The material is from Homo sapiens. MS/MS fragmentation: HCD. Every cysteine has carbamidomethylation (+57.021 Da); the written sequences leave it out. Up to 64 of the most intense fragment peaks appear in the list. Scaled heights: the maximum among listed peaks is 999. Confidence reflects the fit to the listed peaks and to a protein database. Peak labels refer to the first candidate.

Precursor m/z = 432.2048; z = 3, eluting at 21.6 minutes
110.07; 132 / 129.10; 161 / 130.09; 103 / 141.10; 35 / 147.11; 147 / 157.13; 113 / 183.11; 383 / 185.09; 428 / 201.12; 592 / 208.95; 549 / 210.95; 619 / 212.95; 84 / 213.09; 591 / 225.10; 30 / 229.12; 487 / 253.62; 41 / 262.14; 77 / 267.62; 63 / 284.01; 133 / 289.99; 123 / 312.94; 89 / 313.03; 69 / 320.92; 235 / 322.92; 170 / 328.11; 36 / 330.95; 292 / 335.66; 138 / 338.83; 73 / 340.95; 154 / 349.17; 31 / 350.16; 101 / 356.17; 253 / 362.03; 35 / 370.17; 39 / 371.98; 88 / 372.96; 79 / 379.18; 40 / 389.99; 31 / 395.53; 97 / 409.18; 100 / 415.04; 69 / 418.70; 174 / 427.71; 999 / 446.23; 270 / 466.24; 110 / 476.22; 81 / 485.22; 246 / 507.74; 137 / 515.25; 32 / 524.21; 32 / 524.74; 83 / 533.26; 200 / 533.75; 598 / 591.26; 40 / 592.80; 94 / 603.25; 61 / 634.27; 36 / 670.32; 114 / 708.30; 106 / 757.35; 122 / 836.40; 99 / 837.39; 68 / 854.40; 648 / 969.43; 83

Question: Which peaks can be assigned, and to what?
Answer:
y1+ +K 147.11
y2+ +D 262.14
y3+ +S 349.17
y4+ +P 446.23
y5+ +S 533.26
y6+ +H 670.32
y6++ 335.66
y7+ +S 757.35
y7++ 379.18
y8+ +P 854.40
y8++ 427.71
y9+ +D 969.43
y9++ 485.22
y10++ +P 533.75
y10+++ 356.17
y11++ +D 591.26
b2+ +LD 229.12
y1-H2O+ 129.10
y1-NH3+ 130.09
y5-H2O+ 515.25
y7-H2O++ 370.17
y8-H2O+ 836.40
y8-H2O++ 418.70
y9-H2O++ 476.22
y10-H2O++ 524.74
a2+ 201.12
int. PS 185.09
int. DP 213.09
int. SH 225.10
int. DPD 328.11
int. PSHS 409.18
immonium H 110.07

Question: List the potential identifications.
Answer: LDPDPSHSPSDK
Confidence: 99%